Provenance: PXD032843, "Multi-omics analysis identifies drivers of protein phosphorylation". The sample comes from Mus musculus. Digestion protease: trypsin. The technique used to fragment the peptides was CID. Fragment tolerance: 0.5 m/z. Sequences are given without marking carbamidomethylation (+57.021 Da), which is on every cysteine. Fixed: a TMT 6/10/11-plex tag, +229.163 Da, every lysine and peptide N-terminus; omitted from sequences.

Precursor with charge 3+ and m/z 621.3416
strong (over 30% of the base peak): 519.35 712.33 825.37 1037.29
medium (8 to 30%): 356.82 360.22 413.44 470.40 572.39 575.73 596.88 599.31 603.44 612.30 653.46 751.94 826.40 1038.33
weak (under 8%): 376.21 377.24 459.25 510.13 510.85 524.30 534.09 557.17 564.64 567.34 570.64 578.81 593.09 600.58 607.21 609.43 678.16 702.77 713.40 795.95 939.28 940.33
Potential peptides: {"GVVNILPGSGS(ph)LVGQR": 0.75, "GVVNILPGS(ph)GSLVGQR": 0.20}
Protein match: Cytosolic 10-formyltetrahydrofolate dehydrogenase (Aldh1l1, Q8R0Y6)
Protein's organism: Mus musculus
Fragment assignments, assuming the first: 360.22 = y3+ | 459.25 = y4+ | 572.39 = y5+ | 1037.29 = y10+ | 519.35 = y10++ | 575.73 = y11++ | 599.31 = b4+ | 712.33 = b5+ | 356.82 = b5++ | 825.37 = b6+ | 413.44 = b6++ | 751.94 = b13++ | 596.88 = b11-H3PO4++ | 653.46 = b12-H3PO4++ | 470.40 = y10-H3PO4++ or y9++ | 713.40 = b5+ isotope | 826.40 = b6+ isotope | 1038.33 = y10+ isotope